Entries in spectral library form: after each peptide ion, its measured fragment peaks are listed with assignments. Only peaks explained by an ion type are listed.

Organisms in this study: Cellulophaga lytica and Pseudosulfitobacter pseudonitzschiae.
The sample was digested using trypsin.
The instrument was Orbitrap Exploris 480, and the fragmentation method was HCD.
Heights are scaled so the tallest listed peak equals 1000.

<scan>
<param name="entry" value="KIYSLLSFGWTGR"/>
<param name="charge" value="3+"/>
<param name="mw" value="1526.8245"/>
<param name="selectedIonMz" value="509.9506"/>
<mz_array>120.081 136.076 158.092 159.075 159.091 175.119 177.103 183.113 201.123 205.097 207.113 214.193 216.114 232.140 235.109 244.108 251.625 260.138 314.209 316.162 333.188 346.176 362.182 364.186 394.240 403.246 405.249 474.271 477.271 492.281 519.268 558.279 559.267 576.289 577.375 587.356 605.366 690.452 700.443 718.450 723.356 777.483 787.472 792.381 805.480 810.390 1009.580</mz_array>
<intensity_array>647 39 19 16 130 40 29 21 36 25 174 24 38 67 36 36 37 27 16 43 280 52 25 49 25 18 24 39 38 56 294 29 18 1000 44 70 337 38 33 135 256 23 111 31 117 354 19</intensity_array>
<ann>"immonium F" "immonium Y" "y1-NH3" "internal-TG" "immonium W" "y1" "internal-FG-CO" "internal-SL-H2O" "internal-SL" "internal-FG" "internal-SF-CO" "a2" "internal-GW-CO" "y2" "internal-SF" "internal-GW" "y4-NH3^2+" "y4^2+" "internal-SLL" "y3-NH3" "y3" "internal-IYS-H2O" "y6^2+" "internal-IYS" "b7-H2O^2+" "b7^2+" "b3" "b4-H2O" "internal-IYSL" "b4" "y4" "y5-H2O" "y5-NH3" "y5" "a5" "b5-H2O" "b5" "a6" "b6-H2O" "b6" "y6" "a7" "b7-H2O" "y7-H2O" "b7" "y7" "b9"</ann>
</scan>
ID confidence: 0.99